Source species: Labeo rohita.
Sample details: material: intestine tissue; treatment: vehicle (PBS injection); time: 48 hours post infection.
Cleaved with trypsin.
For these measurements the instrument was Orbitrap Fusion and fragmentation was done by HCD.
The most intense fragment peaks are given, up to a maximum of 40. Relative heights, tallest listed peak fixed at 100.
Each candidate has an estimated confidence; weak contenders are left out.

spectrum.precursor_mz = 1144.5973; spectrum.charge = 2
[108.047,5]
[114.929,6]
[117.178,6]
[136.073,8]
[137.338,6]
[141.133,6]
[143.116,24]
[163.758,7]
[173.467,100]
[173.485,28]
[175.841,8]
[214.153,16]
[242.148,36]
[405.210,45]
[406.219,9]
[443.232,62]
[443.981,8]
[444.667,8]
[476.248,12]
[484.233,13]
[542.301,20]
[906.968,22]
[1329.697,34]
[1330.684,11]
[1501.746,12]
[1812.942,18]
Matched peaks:
443.232,y4+
542.301,y5+
1329.697,y12+
1501.746,y14+
1812.942,y17+
906.968,y17++
242.148,b2+
405.210,b3+
476.248,b4+
143.116,a1+
214.153,a2+
484.233,int PLTGD
136.073,imm Y
Peptide: (+57.02)-IAYAPLTGDPITEFTVVPGNR (confidence 40%)